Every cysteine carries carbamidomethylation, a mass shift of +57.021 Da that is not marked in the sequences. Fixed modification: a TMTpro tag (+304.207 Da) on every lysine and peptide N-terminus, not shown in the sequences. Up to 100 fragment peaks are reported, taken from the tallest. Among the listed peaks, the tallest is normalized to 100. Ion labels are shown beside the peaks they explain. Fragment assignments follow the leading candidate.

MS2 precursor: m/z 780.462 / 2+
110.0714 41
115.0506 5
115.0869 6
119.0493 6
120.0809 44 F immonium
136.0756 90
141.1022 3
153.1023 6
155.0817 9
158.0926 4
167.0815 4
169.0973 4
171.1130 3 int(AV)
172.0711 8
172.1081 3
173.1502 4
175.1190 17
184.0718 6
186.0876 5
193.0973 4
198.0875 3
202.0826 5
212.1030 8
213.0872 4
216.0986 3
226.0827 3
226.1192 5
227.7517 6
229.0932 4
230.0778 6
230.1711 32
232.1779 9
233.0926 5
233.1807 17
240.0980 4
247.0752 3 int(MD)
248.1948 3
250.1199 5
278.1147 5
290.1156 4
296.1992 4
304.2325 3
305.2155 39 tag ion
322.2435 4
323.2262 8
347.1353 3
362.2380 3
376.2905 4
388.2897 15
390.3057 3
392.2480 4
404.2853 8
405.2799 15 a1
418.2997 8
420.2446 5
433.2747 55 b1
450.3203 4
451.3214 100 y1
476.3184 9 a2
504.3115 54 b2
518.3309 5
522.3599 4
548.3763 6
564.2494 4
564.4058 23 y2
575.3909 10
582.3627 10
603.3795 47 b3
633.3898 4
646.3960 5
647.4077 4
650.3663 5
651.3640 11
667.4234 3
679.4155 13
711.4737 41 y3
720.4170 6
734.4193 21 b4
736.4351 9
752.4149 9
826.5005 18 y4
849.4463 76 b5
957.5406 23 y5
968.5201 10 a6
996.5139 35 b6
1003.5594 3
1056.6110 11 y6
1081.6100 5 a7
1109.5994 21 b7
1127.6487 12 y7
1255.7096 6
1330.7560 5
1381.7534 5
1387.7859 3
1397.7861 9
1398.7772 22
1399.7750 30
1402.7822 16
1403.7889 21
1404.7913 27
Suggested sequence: QAVMDFIK
Conf.: 99%
PTMs: only the fixed ones; Calculated mass: 1558.9038 Da; Bond coverage: 7 of 7; Neutral mass: 1558.909 Da; Stretches of unproven order: none

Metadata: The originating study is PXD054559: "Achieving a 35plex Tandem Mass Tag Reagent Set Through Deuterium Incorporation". Taxonomy: Homo sapiens. Sample conditions: material: cells. Protease: trypsin. Tandem mass spectra were obtained by HCD.